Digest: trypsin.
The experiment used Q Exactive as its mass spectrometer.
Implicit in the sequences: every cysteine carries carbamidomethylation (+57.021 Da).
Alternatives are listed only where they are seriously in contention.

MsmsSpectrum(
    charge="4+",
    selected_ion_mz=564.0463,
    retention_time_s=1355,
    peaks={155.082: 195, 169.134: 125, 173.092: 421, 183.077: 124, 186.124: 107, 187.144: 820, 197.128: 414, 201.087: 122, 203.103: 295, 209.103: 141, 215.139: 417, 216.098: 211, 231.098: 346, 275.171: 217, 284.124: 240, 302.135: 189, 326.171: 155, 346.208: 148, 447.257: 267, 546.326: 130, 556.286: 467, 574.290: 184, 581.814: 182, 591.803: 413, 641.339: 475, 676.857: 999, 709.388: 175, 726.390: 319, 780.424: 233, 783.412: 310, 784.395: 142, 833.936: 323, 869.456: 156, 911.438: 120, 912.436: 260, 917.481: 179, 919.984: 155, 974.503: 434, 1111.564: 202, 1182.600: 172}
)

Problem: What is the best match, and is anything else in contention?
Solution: LTEATATNVAVAHGHAYVTAGAK - almost certain

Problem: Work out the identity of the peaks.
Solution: 155.082 [int. AT-H2O]; 173.092 [int. AT]; 183.077 [int. EA-H2O]; 187.144 [a2+]; 197.128 [b2-H2O+]; 201.087 [int. EA]; 203.103 [int. TE-CO]; 209.103 [int. AH]; 215.139 [b2+]; 216.098 [int. TN]; 231.098 [int. TE]; 275.171 [y3+]; 284.124 [int. TEA-H2O]; 302.135 [int. TEA]; 326.171 [b3-H2O+]; 346.208 [y4+]; 447.257 [y5+]; 546.326 [y6+]; 556.286 [y11++]; 591.803 [y12++]; 641.339 [y13++]; 676.857 [y14++]; 709.388 [y7+]; 726.390 [y15++]; 780.424 [y8+]; 783.412 [y16++]; 833.936 [y17++]; 869.456 [y18++]; 917.481 [y9+]; 919.984 [y19++]; 974.503 [y10+]; 1111.564 [y11+]; 1182.600 [y12+]

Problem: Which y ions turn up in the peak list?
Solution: y3, y4, y5, y6, y7, y8, y9, y10, y11, y12, y13, y14, y15, y16, y17, y18 and y19.